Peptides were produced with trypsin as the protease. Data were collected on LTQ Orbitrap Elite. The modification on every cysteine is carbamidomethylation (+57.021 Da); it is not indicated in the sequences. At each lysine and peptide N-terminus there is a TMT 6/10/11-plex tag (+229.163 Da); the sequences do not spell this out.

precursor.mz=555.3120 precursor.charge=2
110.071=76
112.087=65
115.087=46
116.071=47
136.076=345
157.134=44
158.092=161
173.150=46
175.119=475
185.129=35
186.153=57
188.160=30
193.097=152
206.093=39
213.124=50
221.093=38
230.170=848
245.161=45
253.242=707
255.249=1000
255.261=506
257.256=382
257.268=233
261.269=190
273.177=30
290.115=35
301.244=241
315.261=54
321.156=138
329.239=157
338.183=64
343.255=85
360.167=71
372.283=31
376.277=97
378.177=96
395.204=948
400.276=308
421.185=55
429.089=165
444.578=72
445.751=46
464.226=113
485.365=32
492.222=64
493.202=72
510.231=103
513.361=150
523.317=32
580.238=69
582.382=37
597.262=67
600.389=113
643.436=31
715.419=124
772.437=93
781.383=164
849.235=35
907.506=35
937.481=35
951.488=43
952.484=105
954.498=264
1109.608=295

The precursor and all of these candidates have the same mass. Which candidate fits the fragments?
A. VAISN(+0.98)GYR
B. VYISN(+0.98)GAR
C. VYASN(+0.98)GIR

Best fit: A
The matched b and y ions number 12 for A, 3 for B and 3 for C.

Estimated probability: 99%
Identified fragments:
  395.20 y3+
  230.17 tag ion
  175.12 y1+
  136.08 Imm-Y
  400.28 b2+
  301.24 a1+
  781.38 y7+
  158.09 y1-NH3+
  329.24 b1+
  513.36 b3+
  321.16 y2-NH3+
  715.42 b5+
  600.39 b4+
  510.23 y4+
  378.18 y3-NH3+
  772.44 b6+
  493.20 y4-NH3+
  580.24 y5-NH3+
  597.26 y5+
  112.09 Imm-R-NH3
  338.18 y2+
  492.22 y4-H2O+
  582.38 b4-H2O+
  485.37 a3+
  372.28 a2+